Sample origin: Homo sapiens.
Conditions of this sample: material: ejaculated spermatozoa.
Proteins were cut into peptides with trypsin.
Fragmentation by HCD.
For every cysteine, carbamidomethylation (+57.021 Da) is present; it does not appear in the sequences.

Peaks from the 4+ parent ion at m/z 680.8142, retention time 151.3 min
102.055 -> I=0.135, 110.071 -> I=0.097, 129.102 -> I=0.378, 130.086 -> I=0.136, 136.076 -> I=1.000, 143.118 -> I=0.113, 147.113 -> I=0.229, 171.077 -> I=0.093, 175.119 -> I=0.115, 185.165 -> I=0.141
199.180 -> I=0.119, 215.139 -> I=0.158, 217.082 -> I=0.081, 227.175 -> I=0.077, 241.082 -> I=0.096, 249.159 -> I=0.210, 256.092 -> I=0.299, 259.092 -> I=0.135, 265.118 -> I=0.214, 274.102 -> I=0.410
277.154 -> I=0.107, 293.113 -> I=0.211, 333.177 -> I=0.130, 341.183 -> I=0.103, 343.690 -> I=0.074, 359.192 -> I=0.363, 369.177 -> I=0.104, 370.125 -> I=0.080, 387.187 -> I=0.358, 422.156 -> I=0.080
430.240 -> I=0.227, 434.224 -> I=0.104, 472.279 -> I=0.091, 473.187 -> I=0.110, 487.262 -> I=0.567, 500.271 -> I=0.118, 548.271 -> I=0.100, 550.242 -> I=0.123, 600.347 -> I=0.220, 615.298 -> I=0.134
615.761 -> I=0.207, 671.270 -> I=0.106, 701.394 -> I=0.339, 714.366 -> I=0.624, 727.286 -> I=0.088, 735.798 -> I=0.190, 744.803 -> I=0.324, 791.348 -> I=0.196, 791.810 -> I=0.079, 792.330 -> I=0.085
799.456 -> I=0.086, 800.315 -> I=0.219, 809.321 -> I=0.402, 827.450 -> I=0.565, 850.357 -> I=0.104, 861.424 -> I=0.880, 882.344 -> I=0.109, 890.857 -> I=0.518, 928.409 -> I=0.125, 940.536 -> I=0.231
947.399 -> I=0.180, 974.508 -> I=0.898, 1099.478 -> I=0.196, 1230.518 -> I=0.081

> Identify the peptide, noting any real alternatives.
LKEDEVILYEEEMGNHNENTGEK (0.99)

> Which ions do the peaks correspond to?
102.055 imm E | 110.071 imm H | 129.102 y1-H2O | 130.086 y1-NH3 | 136.076 imm Y | 147.113 y1 | 199.180 internal-IL-CO | 227.175 internal-IL | 241.082 internal-EE-H2O | 249.159 internal-LY-CO | 259.092 internal-EE | 265.118 internal-YE-CO | 277.154 internal-LY | 293.113 internal-YE | 333.177 y3 | 422.156 internal-YEE | 434.224 y4 | 473.187 internal-EDEV | 548.271 y5 | 550.242 y10 2+ | 615.298 b5 | 615.761 y11 2+ | 714.366 b6 | 735.798 y13-H2O 2+ | 744.803 y13 2+ | 791.348 y7 | 799.456 a7 | 800.315 y14-H2O 2+ | 809.321 y14 2+ | 827.450 b7 | 882.344 y15-NH3 2+ | 890.857 y15 2+ | 928.409 y8 | 940.536 b8 | 947.399 y16 2+ | 1099.478 y10 | 1230.518 y11

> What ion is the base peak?
What appears at m/z 136.076 is imm Y, namely the immonium ion of tyrosine.

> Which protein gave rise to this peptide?
Polyamine-modulated factor 1-binding protein 1 (PMFBP1, Q8TBY8), residues 134 to 156.